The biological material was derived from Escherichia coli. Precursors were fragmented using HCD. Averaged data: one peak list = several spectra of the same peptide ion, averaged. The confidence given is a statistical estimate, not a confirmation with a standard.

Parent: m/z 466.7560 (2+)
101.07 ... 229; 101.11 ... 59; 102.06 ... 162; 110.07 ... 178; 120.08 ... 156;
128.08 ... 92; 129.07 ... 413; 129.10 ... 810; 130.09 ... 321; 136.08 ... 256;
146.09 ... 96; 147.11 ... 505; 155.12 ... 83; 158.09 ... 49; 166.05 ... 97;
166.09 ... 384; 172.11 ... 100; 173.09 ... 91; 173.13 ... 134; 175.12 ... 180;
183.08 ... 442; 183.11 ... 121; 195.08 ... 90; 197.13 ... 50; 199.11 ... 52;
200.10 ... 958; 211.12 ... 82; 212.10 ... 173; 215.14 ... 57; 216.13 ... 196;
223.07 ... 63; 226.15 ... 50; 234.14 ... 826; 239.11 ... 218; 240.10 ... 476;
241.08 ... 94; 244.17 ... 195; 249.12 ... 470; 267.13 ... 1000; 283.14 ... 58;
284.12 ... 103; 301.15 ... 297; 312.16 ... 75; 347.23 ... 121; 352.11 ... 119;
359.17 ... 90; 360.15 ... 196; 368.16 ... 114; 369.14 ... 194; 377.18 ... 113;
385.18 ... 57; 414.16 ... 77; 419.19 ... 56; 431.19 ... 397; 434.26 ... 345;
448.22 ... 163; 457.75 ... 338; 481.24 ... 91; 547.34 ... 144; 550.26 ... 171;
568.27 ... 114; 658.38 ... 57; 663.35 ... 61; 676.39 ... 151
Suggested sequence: QQELSISK (99%)
Mods: none
Elemental formula: C39H69N11O15
Monoisotopic mass: 931.4975 Da
Explained intensity: 40%
Backbone bonds with an ion: 6 of 7
Protein match: Tyrosine-protein kinase etk (etk, P38134)
Protein's organism: Escherichia coli
Fragment assignments: 147.11 [y1 +K], 234.14 [y2 +S], 347.23 [y3 +I], 434.26 [y4 +S], 547.34 [y5 +L], 676.39 [y6 +E], 129.10 [y1-H2O], 130.09 [y1-NH3], 216.13 [y2-H2O], 658.38 [y6-H2O], 239.11 [b2-H2O], 240.10 [b2-NH3], 368.16 [b3-H2O], 369.14 [b3-NH3], 481.24 [b4-H2O], 568.27 [b5-H2O], 101.07 [a1], 457.75 [precursor-H2O++], 101.11 [immonium K], 102.06 [immonium E]